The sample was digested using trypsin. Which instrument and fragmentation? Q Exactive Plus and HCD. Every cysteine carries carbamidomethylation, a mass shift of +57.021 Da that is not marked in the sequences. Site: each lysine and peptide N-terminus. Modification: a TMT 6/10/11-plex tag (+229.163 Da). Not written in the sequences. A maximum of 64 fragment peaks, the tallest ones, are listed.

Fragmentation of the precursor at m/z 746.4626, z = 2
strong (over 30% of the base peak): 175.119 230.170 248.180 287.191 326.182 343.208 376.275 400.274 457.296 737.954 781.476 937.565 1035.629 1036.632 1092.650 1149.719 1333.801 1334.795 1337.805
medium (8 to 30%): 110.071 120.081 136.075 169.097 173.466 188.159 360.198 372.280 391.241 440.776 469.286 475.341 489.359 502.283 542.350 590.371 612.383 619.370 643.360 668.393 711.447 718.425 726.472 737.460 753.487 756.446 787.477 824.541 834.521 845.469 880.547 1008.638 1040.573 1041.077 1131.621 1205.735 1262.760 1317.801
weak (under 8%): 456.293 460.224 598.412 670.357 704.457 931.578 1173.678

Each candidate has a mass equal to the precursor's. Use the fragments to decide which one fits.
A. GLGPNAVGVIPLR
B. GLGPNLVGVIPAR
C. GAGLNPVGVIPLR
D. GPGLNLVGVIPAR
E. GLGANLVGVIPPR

Answer: B
Matched b and y ions stand at 11 for A, 19 for B, 5 for C, 15 for D and 9 for E.

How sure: near certain
Peak annotations: 230.170 -> cleaved tag, 1092.650 -> y11, 1036.632 -> b9, 175.119 -> y1, 937.565 -> b8, 1149.719 -> b10, 400.274 -> b2, 326.182 -> y3-NH3, 1035.629 -> y10, 457.296 -> b3, 343.208 -> y3, 781.476 -> b6, 737.954 -> precursor-NH3++, 287.191 -> b1, 612.383 -> y6, 668.393 -> b5, 372.280 -> a2, 880.547 -> b7, 737.460 -> precursor-H2O++, 711.447 -> y7, 1205.735 -> y12, 1008.638 -> a9, 1317.801 -> b12, 169.097 -> internal-PA, 824.541 -> y8, 456.293 -> y4